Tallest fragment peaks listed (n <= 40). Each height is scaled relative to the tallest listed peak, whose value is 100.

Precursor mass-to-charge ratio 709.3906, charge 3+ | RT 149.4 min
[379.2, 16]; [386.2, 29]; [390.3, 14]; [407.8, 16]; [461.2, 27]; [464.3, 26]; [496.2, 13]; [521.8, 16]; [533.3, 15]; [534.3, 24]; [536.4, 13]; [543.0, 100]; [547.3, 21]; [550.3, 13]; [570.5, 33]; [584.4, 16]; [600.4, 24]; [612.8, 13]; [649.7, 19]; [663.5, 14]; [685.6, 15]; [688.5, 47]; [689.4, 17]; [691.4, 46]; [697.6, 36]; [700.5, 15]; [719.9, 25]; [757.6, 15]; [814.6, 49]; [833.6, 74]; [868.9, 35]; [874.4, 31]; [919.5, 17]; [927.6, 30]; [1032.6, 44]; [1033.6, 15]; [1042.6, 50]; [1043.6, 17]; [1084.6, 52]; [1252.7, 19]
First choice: [TMT6plex]-GPYPLGIDPIWNLATNR
Confidence: 99%
Modified residues: a TMT 6/10/11-plex tag on the N-terminus
Formula: C96[13C]4H153N24[15N]O26
Theoretical neutral mass: 2125.1523 Da
Taxon: Homo sapiens
Precursor neutral mass: 2125.150 Da
Order taken from the database: G1-Y3, P4-L5, N12-L13, N16-R17
Identified fragments:
390.3	y3
461.2	y4
688.5	y6
874.4	y7
1084.6	y9
543.0	y9 2+
600.4	y10 2+
685.6	y12 2+
547.3	b3
757.6	b5
814.6	b6
407.8	b6 2+
927.6	b7
464.3	b7 2+
1042.6	b8
521.8	b8 2+
570.5	b9 2+
1252.7	b10
719.9	b11 2+
833.6	b13 2+
868.9	b14 2+
919.5	b15 2+
689.4	y6 13C
1043.6	b8 13C

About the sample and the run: Sampled organism(s): Homo sapiens. The proteins were cleaved with trypsin. Data were collected with CID fragmentation on Orbitrap Fusion Lumos. Low-resolution MS/MS; allow 0.5 m/z on fragment masses.